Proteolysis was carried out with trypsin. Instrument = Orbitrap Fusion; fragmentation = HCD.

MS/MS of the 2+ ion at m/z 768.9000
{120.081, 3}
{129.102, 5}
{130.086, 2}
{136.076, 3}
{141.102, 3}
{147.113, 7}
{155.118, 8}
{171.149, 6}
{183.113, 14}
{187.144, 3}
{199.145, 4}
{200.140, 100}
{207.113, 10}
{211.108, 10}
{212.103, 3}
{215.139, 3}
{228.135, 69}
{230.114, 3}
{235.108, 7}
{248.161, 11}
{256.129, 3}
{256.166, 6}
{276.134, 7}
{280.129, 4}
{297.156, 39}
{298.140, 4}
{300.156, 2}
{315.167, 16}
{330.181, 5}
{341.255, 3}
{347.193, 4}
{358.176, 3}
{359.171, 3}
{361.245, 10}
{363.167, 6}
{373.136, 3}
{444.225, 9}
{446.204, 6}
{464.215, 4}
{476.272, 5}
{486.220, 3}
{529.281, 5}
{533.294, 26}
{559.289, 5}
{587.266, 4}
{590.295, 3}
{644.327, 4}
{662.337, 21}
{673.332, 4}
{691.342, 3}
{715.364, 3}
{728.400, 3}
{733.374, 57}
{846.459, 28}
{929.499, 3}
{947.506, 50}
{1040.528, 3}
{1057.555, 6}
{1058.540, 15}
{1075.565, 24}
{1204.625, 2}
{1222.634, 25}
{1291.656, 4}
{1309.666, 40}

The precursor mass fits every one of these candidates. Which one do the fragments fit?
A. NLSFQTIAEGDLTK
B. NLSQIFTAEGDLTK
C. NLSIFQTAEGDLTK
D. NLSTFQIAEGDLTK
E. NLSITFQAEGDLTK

Answer: A
For the b and y ions, the match counts are 16 for A, 11 for B, 11 for C, 13 for D and 11 for E.

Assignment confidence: 99%
What each peak is:
- y1, 147.113
- y2, 248.161
- y3, 361.245
- y4, 476.272
- y5, 533.294
- y6, 662.337
- y7, 733.374
- y8, 846.459
- y9, 947.506
- y10, 1075.565
- y11, 1222.634
- y12, 1309.666
- b2, 228.135
- b3, 315.167
- b5, 590.295
- b6, 691.342
- y1-H2O, 129.102
- y1-NH3, 130.086
- y6-H2O, 644.327
- y7-H2O, 715.364
- y9-H2O, 929.499
- y10-H2O, 1057.555
- y10-NH3, 1058.540
- y10-H2O^2+, 529.281
- y11-H2O, 1204.625
- y12-H2O, 1291.656
- b2-NH3, 211.108
- b3-H2O, 297.156
- b3-NH3, 298.140
- b4-H2O, 444.225
- b6-H2O, 673.332
- a2, 200.140
- int. TI-CO, 187.144
- int. SF-CO, 207.113
- int. QT-H2O, 212.103
- int. TI, 215.139
- int. QT, 230.114
- int. SF, 235.108
- int. FQ, 276.134
- int. SFQ, 363.167
- int. AEGD, 373.136
- int. SFQT, 464.215
- imm(F), 120.081